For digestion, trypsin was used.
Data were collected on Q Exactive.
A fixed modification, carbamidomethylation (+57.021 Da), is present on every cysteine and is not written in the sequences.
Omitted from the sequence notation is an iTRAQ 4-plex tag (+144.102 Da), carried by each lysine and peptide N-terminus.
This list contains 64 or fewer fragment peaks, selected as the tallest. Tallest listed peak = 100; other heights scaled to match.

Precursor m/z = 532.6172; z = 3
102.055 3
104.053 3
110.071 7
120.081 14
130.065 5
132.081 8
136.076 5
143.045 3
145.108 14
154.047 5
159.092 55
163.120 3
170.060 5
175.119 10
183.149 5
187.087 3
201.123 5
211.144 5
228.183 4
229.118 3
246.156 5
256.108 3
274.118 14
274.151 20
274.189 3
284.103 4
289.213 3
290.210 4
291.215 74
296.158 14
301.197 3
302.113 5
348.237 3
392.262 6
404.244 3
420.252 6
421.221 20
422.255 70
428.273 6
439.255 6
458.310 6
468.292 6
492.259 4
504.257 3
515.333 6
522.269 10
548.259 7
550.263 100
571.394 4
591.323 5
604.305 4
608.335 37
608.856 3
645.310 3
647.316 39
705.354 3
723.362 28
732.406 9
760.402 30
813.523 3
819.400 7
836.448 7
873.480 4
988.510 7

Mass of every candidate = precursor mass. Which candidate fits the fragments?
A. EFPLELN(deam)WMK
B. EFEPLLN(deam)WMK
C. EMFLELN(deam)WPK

The peptide is EFEPLLN(deam)WMK (B).

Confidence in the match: very strong, 99%
Marked peaks: imm(E) (102.055), imm(M) (104.053), imm(F) (120.081), intact tag (145.108), imm(W) (159.092), int PL-CO (183.149), int LN(deam)-CO (201.123), int PL (211.144), int LN(deam) (229.118), a1 (246.156), int N(deam)W-CO (274.118), b1 (274.151), y1-NH3 (274.189), y1 (291.215), y3-NH3++ (296.158), int N(deam)W (302.113), y2-H2O (404.244), b2 (421.221), y2 (422.255), int PLLN(deam) (439.255), a3 (522.269), b3 (550.263), y3 (608.335), b4 (647.316), y4-H2O (705.354), y4 (723.362), a5 (732.406), b5 (760.402), y5 (836.448), b6 (873.480), b7 (988.510)